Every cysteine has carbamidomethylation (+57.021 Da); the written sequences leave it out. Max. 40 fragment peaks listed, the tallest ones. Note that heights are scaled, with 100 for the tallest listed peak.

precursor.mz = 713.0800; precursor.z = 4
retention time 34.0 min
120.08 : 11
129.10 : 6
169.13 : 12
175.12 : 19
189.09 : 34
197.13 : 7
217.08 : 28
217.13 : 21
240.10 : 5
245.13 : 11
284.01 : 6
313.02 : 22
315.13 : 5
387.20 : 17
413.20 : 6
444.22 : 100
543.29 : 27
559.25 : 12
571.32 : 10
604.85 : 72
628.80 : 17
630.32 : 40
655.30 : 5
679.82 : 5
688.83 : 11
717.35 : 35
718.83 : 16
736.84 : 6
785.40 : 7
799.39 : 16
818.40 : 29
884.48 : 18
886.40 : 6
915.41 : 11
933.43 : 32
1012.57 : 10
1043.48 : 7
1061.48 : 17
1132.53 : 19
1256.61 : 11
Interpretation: SEPVKEESSELEQPFAQDTSSVGPDR picked at isotope +1 - fair, 65% or SEPVKEESSELEQ[Deamidated]PFAQDTSSVGPDR - speculative, 20%
A deamidated peptide is hard to tell from a heavier isotope of the unmodified one.
Labelled peaks (first sequence):
120.08 : 11 "immonium F"
129.10 : 6 "?"
169.13 : 12 "int(PV-CO)"
175.12 : 19 "y1"
189.09 : 34 "a2"
197.13 : 7 "int(PV)"
217.08 : 28 "b2"
217.13 : 21 "int(PF-CO)"
240.10 : 5 "?"
245.13 : 11 "int(PF)"
284.01 : 6 "?"
313.02 : 22 "?"
315.13 : 5 "int(AQD)"
387.20 : 17 "y3"
413.20 : 6 "b4"
444.22 : 100 "y4"
543.29 : 27 "y5"
559.25 : 12 "int(PFAQD)"
571.32 : 10 "?"
604.85 : 72 "?"
628.80 : 17 "?"
630.32 : 40 "y6"
655.30 : 5 "?"
679.82 : 5 "y13-H2O 2+"
688.83 : 11 "y13 2+"
717.35 : 35 "y7"
718.83 : 16 "?"
736.84 : 6 "b13 2+"
785.40 : 7 "?"
799.39 : 16 "b7"
818.40 : 29 "y8"
884.48 : 18 "?"
886.40 : 6 "?"
915.41 : 11 "y9-H2O"
933.43 : 32 "y9"
1012.57 : 10 "?"
1043.48 : 7 "y10-H2O"
1061.48 : 17 "y10"
1132.53 : 19 "y11"
1256.61 : 11 "?"

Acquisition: Origin (species): Homo sapiens. Proteins were proteolysed with trypsin. Fragmentation: HCD.